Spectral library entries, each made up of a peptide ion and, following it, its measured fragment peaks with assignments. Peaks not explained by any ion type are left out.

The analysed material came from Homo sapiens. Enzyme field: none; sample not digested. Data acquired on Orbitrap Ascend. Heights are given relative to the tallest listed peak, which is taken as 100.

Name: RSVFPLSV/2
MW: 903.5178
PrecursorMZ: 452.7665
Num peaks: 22
118.09 10 y1
120.08 12 imm(F)
173.13 23 internal-LS-CO
183.15 6 internal-PL-CO
187.11 8 y2-H2O
201.12 4 internal-LS
205.12 39 y2
211.14 4 internal-PL
244.14 3 b2
280.16 3 internal-PLS-H2O
294.17 7 b5++
298.18 5 internal-PLS
343.21 8 b3
415.25 3 y4
462.28 8 a4
490.28 100 b4
587.33 4 b5
672.42 56 a6
700.41 76 b6
759.45 5 a7
769.44 10 b7-H2O
787.45 19 b7
Est. probability: 0.99

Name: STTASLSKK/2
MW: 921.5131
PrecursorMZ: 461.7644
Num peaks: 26
129.10 8 y1-H2O
130.09 4 y1-NH3
145.10 4 internal-TA-CO
147.11 4 y1
161.09 11 a2
171.08 5 b2-H2O
173.09 2 internal-TA
189.09 9 b2
216.13 7 internal-SK
242.11 1 internal-TAS-H2O
257.20 1 y2-H2O
260.12 1 internal-TAS
272.12 11 b3-H2O
275.21 3 y2
343.16 3 b4-H2O
362.24 7 y3
475.32 5 y4
544.35 1 y5-H2O
562.36 29 y5
615.39 2 y6-H2O
633.39 35 y6
716.43 26 y7-H2O
734.44 100 y7
817.48 2 y8-H2O
835.49 14 y8
922.52 63 precursor
Est. probability: 0.99

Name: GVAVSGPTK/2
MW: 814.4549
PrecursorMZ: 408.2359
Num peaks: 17
129.10 78 a2
130.09 7 y1-NH3
143.12 7 internal-VA-CO
147.11 6 y1
155.08 2 internal-GP
157.10 8 b2
171.11 4 internal-VA
199.11 2 internal-PT
228.13 9 b3
248.16 3 y2
327.20 4 b4
345.21 3 y3
402.23 8 y4
471.26 4 b6
489.27 57 y5
588.34 29 y6
659.37 100 y7
Est. probability: 0.99